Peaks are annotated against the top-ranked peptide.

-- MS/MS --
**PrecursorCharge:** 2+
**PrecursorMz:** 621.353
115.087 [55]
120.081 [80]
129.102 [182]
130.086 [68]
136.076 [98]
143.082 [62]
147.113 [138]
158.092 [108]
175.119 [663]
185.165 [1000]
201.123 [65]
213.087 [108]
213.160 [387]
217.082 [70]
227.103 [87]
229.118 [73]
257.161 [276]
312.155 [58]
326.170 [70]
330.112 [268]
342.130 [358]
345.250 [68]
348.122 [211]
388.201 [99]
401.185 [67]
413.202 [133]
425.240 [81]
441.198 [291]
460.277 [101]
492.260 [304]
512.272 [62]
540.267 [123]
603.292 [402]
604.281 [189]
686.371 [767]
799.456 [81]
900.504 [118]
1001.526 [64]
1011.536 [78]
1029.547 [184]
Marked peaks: 147.113 -> y1 +K | 345.250 -> y3 +VV | 460.277 -> y4 +D | 686.371 -> y6 +PE | 799.456 -> y7 +L | 900.504 -> y8 +T | 1029.547 -> y9 +E | 213.160 -> b2 +LV | 129.102 -> y1-H2O | 130.086 -> y1-NH3 | 1011.536 -> y9-H2O | 425.240 -> b4-H2O | 185.165 -> a2 | 342.130 -> int PED | 441.198 -> int PEDV | 540.267 -> int PEDVV
Leading candidate: LVETLPEDVVK, firm, 99%
PTMs: none
Chemical formula: C56H96N12O19
Calculated monoisotopic mass: 1240.6915 Da

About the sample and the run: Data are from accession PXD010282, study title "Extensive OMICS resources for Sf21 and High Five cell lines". Species listed for the study: Spodoptera frugiperda and Trichoplusia ni. Digestion enzyme: trypsin. Where isotope peaks gave a fragment's charge, it was converted to its singly charged m/z.